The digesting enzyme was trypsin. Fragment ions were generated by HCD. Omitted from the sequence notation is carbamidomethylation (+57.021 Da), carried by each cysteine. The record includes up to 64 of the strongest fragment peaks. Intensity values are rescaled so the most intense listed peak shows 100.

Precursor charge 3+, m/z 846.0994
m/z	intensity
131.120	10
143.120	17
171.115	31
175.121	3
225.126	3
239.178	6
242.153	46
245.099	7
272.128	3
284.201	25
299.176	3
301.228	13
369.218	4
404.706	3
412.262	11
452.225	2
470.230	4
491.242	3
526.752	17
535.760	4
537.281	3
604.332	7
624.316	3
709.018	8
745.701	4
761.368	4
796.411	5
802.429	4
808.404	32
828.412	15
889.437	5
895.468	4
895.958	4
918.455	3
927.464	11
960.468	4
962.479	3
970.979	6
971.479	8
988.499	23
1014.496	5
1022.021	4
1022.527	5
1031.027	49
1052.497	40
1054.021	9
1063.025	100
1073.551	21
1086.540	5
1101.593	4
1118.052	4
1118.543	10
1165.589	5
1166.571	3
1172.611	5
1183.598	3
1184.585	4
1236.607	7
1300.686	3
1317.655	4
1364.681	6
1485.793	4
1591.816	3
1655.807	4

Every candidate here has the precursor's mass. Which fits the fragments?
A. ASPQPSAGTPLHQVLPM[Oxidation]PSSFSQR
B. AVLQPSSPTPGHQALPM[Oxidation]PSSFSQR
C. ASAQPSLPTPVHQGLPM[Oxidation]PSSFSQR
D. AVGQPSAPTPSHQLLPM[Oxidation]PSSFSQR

B
Looking at matched b and y ions, we get 8 for A, 21 for B, 8 for C and 10 for D.

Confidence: secure, 99%
Explained peaks: y20++ (1063.025); y20-CH4SO++ (1031.027); int LQ (242.153); y9+ (1052.497); y7+ (808.404); b2+ (171.115); b3+ (284.201); y9-CH4SO+ (988.499); a2+ (143.120); y9++ (526.752); y15++ (828.412); b4+ (412.262); y17++ (927.464); y21-NH3++ (1118.543); y20-H2O++ (1054.021); y18++ iso1 (971.479); int PM[Oxidation] (245.099); int PGHQAL (604.332); y18++ (970.979); y12+ (1364.681); b12+ (1172.611); y15-CH4SO++ (796.411); y10+ (1165.589); y19++ (1014.496); y17-CH4SO++ (895.468); int PSSPT (470.230); y15+ (1655.807); y21-H2O++ (1118.052); y15-CH4SO+ (1591.816); y5+ (624.316); y17-H2O++ (918.455); b13+ (1300.686); y1+ (175.121); y7++ (404.706); y22++ (1183.598); y4+ (537.281); int PGHQA (491.242); int PSS (272.128)